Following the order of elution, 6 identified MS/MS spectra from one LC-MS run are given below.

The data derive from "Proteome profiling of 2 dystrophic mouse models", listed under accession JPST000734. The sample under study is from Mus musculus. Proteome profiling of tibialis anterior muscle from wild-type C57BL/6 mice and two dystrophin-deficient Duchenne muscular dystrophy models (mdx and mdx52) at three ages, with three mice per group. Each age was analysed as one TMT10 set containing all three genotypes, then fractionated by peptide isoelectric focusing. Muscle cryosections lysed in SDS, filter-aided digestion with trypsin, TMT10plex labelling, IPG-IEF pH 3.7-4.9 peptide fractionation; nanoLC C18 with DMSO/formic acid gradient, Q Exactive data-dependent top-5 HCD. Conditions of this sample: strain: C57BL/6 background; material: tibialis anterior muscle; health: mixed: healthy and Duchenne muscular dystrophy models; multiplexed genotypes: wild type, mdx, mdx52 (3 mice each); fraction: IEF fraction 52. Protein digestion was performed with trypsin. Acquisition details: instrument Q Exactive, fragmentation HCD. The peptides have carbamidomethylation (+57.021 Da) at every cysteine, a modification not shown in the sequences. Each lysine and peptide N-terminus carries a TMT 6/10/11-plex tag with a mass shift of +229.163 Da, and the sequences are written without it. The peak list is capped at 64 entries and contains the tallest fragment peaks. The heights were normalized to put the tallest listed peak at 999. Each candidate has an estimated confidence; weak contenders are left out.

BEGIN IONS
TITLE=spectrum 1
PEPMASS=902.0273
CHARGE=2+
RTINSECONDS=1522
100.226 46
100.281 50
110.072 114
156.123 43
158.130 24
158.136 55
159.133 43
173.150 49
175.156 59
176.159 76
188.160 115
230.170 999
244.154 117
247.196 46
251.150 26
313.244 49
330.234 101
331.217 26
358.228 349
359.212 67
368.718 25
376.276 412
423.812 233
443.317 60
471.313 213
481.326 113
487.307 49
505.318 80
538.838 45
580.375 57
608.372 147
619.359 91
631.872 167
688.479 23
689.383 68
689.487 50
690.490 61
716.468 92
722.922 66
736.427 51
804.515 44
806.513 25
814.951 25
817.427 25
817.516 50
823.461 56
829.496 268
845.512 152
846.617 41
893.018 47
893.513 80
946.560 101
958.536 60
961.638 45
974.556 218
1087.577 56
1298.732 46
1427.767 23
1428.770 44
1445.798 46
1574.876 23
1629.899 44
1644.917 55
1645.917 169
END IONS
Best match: EKEEPLNEK
Match confidence: 99%
Close rivals: -
Annotated peaks: 230.17 (intact tag); 331.22 (a1); 359.21 (b1); 376.28 (y1); 487.31 (y2-H2O); 505.32 (y2); 619.36 (y3); 688.48 (a2); 716.47 (b2); 722.92 (y8^2+); 817.52 (a3); 829.50 (y5); 845.51 (b3); 893.02 (prec-H2O^2+); 893.51 (prec-NH3^2+); 946.56 (a4); 958.54 (y6); 974.56 (b4); 1087.58 (y7); 1298.73 (b7); 1427.77 (b8)

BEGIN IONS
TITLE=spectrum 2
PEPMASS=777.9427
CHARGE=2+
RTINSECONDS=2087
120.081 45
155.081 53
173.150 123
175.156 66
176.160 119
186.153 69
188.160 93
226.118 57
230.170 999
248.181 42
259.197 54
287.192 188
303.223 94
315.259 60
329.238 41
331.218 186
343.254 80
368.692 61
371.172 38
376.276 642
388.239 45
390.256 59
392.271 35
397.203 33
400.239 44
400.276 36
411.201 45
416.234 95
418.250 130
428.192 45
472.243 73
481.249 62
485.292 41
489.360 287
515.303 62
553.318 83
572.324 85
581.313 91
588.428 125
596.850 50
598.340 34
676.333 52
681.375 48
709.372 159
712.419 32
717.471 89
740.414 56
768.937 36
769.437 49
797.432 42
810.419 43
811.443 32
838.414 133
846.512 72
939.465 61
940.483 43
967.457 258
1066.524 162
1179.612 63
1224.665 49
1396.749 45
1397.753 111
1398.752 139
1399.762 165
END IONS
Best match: TSYQEEVIK
Match confidence: 99%
Close rivals: -
Annotated peaks: 230.17 (intact tag); 303.22 (a1); 331.22 (b1); 376.28 (y1); 390.26 (a2); 400.24 (b2-H2O); 418.25 (b2); 489.36 (y2); 553.32 (a3); 581.31 (b3); 588.43 (y3); 681.38 (a4); 709.37 (b4); 717.47 (y4); 768.94 (prec-H2O^2+); 769.44 (prec-NH3^2+); 810.42 (a5); 838.41 (b5); 846.51 (y5); 939.47 (a6); 967.46 (b6); 1066.52 (b7); 1179.61 (b8); 1224.67 (y8)

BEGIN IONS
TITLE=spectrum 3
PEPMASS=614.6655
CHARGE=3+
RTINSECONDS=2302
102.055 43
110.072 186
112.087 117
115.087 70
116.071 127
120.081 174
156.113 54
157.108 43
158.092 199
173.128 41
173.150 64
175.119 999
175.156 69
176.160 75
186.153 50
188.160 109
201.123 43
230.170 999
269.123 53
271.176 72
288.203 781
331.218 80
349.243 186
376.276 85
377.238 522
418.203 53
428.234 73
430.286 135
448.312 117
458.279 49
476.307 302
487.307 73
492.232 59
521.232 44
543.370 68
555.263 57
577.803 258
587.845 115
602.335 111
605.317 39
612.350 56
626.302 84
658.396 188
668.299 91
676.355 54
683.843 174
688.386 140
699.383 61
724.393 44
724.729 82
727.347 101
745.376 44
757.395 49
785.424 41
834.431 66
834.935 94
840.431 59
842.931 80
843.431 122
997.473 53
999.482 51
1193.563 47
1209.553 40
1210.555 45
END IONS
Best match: FVPDKEFSGSDR
Match confidence: 99%
Close rivals: -
Annotated peaks: 102.06 (Imm-E); 112.09 (Imm-R-NH3); 120.08 (Imm-F); 157.11 (y1-H2O); 158.09 (y1-NH3); 175.12 (y1); 230.17 (intact tag); 349.24 (a1); 377.24 (b1); 448.31 (a2); 476.31 (b2); 487.31 (internal KE); 521.23 (y5); 577.80 (y8^2+); 587.85 (b6^2+); 602.34 (internal DKE); 668.30 (y6); 683.84 (y10^2+); 688.39 (b4); 699.38 (internal PDKE); 834.43 (b11^2+); 834.94 (b11^2+ isotope)

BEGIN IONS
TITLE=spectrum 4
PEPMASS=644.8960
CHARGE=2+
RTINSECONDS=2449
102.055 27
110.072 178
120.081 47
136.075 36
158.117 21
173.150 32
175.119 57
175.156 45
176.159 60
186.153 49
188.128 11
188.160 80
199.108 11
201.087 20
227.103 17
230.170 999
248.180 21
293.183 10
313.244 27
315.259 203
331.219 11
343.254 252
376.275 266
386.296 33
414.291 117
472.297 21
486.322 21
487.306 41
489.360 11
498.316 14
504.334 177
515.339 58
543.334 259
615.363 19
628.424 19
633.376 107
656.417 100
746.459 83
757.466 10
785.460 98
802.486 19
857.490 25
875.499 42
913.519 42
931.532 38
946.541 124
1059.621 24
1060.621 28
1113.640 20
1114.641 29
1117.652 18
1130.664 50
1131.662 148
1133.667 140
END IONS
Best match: LAELEQK
Match confidence: 99%
Close rivals: -
Annotated peaks: 102.06 (Imm-E); 201.09 (internal AE); 230.17 (intact tag); 315.26 (a1); 343.25 (b1); 376.28 (y1); 386.30 (a2); 414.29 (b2); 486.32 (y2-H2O); 487.31 (y2-NH3); 504.33 (y2); 515.34 (a3); 543.33 (b3); 615.36 (y3-H2O); 628.42 (a4); 633.38 (y3); 656.42 (b4); 746.46 (y4); 757.47 (a5); 785.46 (b5); 857.49 (y5-H2O); 875.50 (y5); 913.52 (b6); 946.54 (y6)

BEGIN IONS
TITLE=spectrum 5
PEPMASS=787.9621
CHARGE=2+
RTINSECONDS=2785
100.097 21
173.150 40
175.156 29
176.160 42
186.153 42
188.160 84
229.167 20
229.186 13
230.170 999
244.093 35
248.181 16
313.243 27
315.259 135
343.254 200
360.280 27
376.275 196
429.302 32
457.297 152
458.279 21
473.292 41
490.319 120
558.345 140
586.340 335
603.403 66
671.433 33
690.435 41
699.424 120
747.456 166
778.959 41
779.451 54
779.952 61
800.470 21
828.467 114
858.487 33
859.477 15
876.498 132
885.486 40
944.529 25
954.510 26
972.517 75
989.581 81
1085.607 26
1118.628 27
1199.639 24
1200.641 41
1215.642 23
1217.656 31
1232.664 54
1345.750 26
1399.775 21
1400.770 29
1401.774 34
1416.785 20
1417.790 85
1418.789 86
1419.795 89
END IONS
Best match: LNEIEGSLNK
Match confidence: 99%
Close rivals: -
Annotated peaks: 230.17 (intact tag); 244.09 (internal NE); 315.26 (a1); 343.25 (b1); 376.28 (y1); 429.30 (a2); 457.30 (b2); 473.29 (y2-NH3); 490.32 (y2); 558.35 (a3); 586.34 (b3); 603.40 (y3); 671.43 (a4); 690.44 (y4); 699.42 (b4); 747.46 (y5); 778.96 (prec-H2O^2+); 779.45 (prec-NH3^2+); 779.95 (prec-NH3^2+ isotope); 800.47 (a5); 828.47 (b5); 858.49 (y6-H2O); 859.48 (y6-NH3); 876.50 (y6); 885.49 (b6); 944.53 (a7); 954.51 (b7-H2O); 972.52 (b7); 989.58 (y7); 1085.61 (b8); 1118.63 (y8); 1199.64 (b9); 1215.64 (y9-NH3); 1232.66 (y9)

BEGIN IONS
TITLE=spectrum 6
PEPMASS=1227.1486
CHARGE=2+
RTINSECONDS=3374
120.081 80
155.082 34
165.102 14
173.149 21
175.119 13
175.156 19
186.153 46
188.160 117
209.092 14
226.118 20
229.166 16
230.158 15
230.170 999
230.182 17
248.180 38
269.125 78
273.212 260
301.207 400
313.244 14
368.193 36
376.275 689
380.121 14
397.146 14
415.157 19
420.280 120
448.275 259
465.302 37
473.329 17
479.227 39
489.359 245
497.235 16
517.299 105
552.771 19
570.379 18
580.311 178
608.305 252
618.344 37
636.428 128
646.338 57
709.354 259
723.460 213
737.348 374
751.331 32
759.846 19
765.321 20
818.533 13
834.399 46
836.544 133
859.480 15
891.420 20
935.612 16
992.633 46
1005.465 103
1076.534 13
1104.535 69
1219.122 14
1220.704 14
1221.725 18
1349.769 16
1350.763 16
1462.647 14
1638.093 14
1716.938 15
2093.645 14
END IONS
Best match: AFCEPGNVENNGVLSFIK
Match confidence: 99%
Close rivals: -
Annotated peaks: 120.08 (Imm-F); 155.08 (internal PG); 230.17 (intact tag); 269.13 (internal PGN); 273.21 (a1); 301.21 (b1); 368.19 (internal PGNV); 376.28 (y1); 415.16 (internal ENNG); 420.28 (a2); 448.28 (b2); 489.36 (y2); 497.24 (internal PGNVE); 580.31 (a3); 608.31 (b3); 636.43 (y3); 709.35 (a4); 723.46 (y4); 737.35 (b4); 818.53 (y5-H2O); 834.40 (b5); 836.54 (y5); 891.42 (b6); 935.61 (y6); 992.63 (y7); 1005.47 (b7); 1076.53 (a8); 1104.54 (b8); 1349.77 (y10); 1350.76 (y10 isotope); 1716.94 (y14)